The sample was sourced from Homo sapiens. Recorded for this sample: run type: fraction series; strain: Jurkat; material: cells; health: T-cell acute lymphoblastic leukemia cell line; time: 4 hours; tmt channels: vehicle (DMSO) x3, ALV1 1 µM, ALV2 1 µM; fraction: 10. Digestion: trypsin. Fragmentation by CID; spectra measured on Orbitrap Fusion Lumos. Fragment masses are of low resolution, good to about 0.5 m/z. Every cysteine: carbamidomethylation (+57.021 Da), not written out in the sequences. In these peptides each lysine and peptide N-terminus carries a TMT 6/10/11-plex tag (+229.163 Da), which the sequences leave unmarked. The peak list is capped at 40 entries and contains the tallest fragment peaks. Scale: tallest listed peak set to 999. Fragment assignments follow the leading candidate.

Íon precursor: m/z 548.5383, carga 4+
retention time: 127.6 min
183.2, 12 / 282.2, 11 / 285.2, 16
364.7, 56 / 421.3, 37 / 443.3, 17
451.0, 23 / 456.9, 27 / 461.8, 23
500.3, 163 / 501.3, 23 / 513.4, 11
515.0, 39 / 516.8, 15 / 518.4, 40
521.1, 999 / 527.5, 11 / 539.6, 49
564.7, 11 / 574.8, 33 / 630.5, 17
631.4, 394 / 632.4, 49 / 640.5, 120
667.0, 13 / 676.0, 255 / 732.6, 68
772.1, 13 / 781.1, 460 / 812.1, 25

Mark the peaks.
461.8 (y8²⁺); 518.4 (y9²⁺); 574.8 (y10²⁺); 640.5 (y11²⁺); 676.0 (y12²⁺); 451.0 (y12³⁺); 732.6 (y13²⁺); 781.1 (y14²⁺); 521.1 (y14³⁺); 500.3 (b3); 631.4 (b4); 812.1 (b13²⁺); 501.3 (b3+i); 632.4 (b4+i)

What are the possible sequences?
NVGMPIAMLLHTDGAHER [99%]